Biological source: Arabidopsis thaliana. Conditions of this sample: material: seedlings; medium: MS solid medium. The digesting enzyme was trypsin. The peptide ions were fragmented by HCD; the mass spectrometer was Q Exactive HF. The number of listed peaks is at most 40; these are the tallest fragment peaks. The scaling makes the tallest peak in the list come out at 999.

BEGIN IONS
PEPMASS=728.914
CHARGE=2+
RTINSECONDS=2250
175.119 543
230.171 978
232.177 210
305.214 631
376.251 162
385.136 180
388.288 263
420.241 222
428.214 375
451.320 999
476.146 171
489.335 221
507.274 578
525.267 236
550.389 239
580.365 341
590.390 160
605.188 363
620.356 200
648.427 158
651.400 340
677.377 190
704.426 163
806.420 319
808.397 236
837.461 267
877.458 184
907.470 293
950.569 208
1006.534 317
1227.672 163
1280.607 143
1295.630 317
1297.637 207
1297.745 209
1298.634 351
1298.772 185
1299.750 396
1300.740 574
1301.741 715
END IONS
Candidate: [+304.2071]-SDLGEAEK[+304.2071], firm, 99%
Modifications: a TMTpro tag on the N-terminus and a TMTpro tag on K8; Calculated monoisotopic mass: 1455.8066 Da; Share of listed intensity explained: 31%; Bonds covered: 6 of 7; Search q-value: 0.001; Observed mass: 1455.813 Da
Labelled peaks: 451.320 = y1, 305.214 = whole tag, 507.274 = b2, 580.365 = y2, 651.400 = y3, 806.420 = b5, 837.461 = y5, 620.356 = b3, 677.377 = b4, 877.458 = b6